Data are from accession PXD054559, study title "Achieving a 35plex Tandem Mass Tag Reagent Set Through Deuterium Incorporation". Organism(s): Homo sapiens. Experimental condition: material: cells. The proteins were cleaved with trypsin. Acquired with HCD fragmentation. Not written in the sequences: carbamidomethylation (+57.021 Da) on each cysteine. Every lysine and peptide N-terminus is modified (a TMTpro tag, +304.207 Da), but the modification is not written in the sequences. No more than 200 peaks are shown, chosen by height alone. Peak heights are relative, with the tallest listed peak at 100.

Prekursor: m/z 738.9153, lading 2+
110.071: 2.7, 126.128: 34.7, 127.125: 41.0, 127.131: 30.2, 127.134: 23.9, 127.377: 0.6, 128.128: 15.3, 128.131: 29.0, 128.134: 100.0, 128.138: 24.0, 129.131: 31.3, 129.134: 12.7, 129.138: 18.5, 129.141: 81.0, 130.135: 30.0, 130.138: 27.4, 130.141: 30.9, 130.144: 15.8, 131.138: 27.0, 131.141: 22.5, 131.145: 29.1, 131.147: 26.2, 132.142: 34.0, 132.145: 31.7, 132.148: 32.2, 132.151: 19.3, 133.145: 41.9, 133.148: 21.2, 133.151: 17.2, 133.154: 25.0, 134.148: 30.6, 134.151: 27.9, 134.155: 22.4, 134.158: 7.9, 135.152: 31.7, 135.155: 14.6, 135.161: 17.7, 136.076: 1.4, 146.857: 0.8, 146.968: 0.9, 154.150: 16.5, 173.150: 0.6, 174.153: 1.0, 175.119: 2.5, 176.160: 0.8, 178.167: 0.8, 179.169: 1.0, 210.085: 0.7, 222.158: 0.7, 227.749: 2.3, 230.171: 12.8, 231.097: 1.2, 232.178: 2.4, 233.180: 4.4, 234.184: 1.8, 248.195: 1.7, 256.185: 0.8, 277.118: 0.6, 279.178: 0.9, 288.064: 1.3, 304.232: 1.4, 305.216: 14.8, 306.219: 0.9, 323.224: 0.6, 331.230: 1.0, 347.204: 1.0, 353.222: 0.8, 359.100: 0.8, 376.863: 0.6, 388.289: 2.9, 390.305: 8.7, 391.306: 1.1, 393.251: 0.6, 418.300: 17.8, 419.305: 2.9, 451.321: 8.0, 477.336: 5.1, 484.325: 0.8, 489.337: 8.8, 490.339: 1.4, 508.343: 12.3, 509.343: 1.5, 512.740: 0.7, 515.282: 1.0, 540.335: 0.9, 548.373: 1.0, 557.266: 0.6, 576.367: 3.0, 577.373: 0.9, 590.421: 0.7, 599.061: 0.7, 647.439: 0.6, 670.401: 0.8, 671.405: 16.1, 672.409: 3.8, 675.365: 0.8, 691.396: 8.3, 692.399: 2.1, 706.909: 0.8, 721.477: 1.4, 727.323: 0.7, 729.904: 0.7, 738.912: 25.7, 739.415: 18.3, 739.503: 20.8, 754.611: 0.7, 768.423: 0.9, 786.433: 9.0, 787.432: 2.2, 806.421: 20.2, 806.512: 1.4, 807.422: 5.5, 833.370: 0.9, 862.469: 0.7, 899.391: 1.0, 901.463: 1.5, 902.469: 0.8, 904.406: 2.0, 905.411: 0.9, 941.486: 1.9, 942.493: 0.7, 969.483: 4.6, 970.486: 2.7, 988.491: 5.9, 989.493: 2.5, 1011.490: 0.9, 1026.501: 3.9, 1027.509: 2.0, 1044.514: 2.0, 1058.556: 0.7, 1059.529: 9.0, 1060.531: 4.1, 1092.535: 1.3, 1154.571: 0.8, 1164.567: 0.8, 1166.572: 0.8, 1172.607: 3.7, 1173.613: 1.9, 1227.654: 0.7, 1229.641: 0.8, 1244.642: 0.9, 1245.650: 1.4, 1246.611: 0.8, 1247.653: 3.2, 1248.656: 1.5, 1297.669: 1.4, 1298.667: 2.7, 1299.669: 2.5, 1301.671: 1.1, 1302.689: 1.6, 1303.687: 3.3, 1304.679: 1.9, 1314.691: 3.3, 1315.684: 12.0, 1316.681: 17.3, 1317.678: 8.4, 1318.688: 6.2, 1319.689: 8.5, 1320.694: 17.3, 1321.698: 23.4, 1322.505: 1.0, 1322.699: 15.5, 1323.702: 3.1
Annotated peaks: 126.128 = reporter ion | 127.125 = reporter ion | 127.131 = reporter ion | 127.134 = reporter ion | 128.128 = reporter ion | 128.131 = reporter ion | 128.134 = reporter ion | 128.138 = reporter ion | 129.131 = reporter ion | 129.134 = reporter ion | 129.138 = reporter ion | 129.141 = reporter ion | 130.135 = reporter ion | 130.138 = reporter ion | 130.141 = reporter ion | 130.144 = reporter ion | 131.138 = reporter ion | 131.141 = reporter ion | 131.145 = reporter ion | 131.147 = reporter ion | 132.142 = reporter ion | 132.145 = reporter ion | 132.148 = reporter ion | 132.151 = reporter ion | 133.145 = reporter ion | 133.148 = reporter ion | 133.151 = reporter ion | 133.154 = reporter ion | 134.148 = reporter ion | 134.151 = reporter ion | 134.155 = reporter ion | 134.158 = reporter ion | 135.152 = reporter ion | 135.155 = reporter ion | 135.161 = reporter ion | 136.076 = imm Y | 305.216 = whole tag | 306.219 = whole tag M+1 | 390.305 = a1 | 391.306 = a1 M+1 | 418.300 = b1 | 419.305 = b1 M+1 | 451.321 = y1 | 489.337 = b2 | 490.339 = b2 M+1 | 508.343 = y2 | 509.343 = y2 M+1 | 548.373 = a3 | 576.367 = b3 | 577.373 = b3 M+1 | 671.405 = y3 | 672.409 = y3 M+1 | 691.396 = b4 | 692.399 = b4 M+1 | 729.904 = prec-H2O++ | 738.912 = prec++ | 739.415 = prec++ M+1 | 768.423 = y4-H2O | 786.433 = y4 | 787.432 = y4 M+1 | 806.421 = b5 | 807.422 = b5 M+1 | 901.463 = y5 | 902.469 = y5 M+1 | 941.486 = a6 | 942.493 = a6 M+1 | 969.483 = b6 | 970.486 = b6 M+1 | 988.491 = y6 | 989.493 = y6 M+1 | 1026.501 = b7 | 1027.509 = b7 M+1 | 1059.529 = y7 | 1060.531 = y7 M+1
Peptide candidates:
* LASDDYGK (99%)
PTMs: only the fixed ones | Matched intensity: 83% | Bonds covered: 7 of 7 | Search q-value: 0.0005 | Protein match: Spectrin alpha chain, non-erythrocytic 1 (SPTAN1, Q13813) | Species: Homo sapiens | Termini: one end was not made by the enzyme | Order not shown by the fragments: none